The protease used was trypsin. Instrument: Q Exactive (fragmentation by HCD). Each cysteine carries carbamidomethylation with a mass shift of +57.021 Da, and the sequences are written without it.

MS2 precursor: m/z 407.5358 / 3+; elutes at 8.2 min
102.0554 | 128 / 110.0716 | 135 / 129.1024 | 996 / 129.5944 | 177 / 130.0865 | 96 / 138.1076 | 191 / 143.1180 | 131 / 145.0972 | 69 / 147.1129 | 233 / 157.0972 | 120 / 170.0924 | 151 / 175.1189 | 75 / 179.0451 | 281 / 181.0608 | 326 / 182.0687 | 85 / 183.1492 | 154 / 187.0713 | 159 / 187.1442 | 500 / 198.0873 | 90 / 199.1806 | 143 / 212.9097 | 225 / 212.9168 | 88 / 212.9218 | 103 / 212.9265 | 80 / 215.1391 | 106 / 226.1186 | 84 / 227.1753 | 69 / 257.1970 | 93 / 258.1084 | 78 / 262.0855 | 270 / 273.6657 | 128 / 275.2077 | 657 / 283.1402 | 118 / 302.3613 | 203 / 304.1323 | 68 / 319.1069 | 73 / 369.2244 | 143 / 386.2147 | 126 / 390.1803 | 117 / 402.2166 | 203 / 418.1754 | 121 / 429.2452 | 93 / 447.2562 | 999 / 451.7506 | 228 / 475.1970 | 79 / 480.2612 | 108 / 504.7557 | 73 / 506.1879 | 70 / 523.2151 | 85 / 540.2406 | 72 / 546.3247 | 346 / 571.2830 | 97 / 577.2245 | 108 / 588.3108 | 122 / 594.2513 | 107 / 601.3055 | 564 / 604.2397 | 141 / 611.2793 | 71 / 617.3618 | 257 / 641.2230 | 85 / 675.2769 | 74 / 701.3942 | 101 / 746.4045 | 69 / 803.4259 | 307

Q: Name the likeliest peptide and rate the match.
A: NM[+15.9949]GVGEAVGDKK (confident)

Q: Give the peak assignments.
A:
immonium E: 102.0554
y1-H2O: 129.1024
y2-NH3++: 129.5944
y1-NH3: 130.0865
y2++: 138.1076
y1: 147.1129
int(GV): 157.0972
int(GE): 187.0713
b2-CH4SO: 198.0873
y2-H2O: 257.1970
int(GEA): 258.1084
b2: 262.0855
y5++: 273.6657
y2: 275.2077
int(M[+15.9949]GV): 304.1323
b3: 319.1069
a4: 390.1803
y8++: 402.2166
b4: 418.1754
y4-H2O: 429.2452
y4: 447.2562
y9++: 451.7506
b5: 475.1970
y10++: 480.2612
b6-CH4SO: 540.2406
y5: 546.3247
b6: 604.2397
b7-CH4SO: 611.2793
y6: 617.3618
b7: 675.2769
y7: 746.4045
y8: 803.4259

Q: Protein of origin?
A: Large ribosomal subunit protein uL5 (rplE, Q5ZYN1), residues 40 to 51.

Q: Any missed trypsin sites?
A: 1 found, after K11.

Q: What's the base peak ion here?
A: You are looking at y4 at m/z 447.2562, which corresponds to the last 4 residues (GDKK), charge 1+.

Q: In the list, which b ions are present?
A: b2, b3, b4, b5, b6 and b7.